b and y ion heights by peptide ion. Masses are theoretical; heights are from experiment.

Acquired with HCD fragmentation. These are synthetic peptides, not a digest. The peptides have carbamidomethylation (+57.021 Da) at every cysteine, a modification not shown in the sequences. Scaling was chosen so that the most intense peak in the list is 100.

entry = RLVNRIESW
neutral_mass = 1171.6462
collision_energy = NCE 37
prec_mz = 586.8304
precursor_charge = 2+
Ion m/z,Abundance,Annotation
205.097,100,y1
270.192,17,b2
292.129,86,y2
320.206,72,b5 2+
369.261,45,b3
376.748,9,b6 2+
441.269,93,b7 2+
483.304,42,b4
484.785,42,b8 2+
639.405,2,b5
804.400,23,y6
881.532,5,b7
903.468,66,y7
1016.552,59,y8

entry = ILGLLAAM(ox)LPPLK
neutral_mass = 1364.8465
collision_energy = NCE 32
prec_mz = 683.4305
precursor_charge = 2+
Ion m/z,Abundance,Annotation
147.113,8,y1
227.175,32,b2
260.197,1,y2
284.197,78,b3
357.250,9,y3
397.281,23,b4
454.302,100,y4
485.294,2,y9 2+
510.365,2,b5
567.386,9,y5
581.402,2,b6
652.439,1,b7
714.422,7,y6
785.459,21,y7
799.475,6,b8
856.496,40,y8
912.559,2,b9
969.580,32,y9
1082.664,3,y10
1139.686,28,y11
1252.770,2,y12

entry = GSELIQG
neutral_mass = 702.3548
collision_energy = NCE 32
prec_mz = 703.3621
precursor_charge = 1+
Ion m/z,Abundance,Annotation
145.061,14,b2
204.098,23,y2
274.103,91,b3
317.182,14,y3
387.187,100,b4
500.271,13,b5
628.330,2,b6

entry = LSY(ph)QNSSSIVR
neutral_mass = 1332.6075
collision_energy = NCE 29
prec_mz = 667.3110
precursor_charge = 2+
Ion m/z,Abundance,Annotation
175.119,29,y1
201.123,24,b2
274.187,25,y2
387.271,10,y3
444.153,21,b3
445.738,4,y8 2+
474.303,27,y4
561.336,45,y5
567.253,5,y9 2+
572.212,20,b4
610.769,51,y10 2+
648.367,61,y6
686.255,10,b5
762.410,100,y7
773.287,4,b6
890.469,68,y8
1133.499,62,y9
1159.503,2,b10
1220.531,30,y10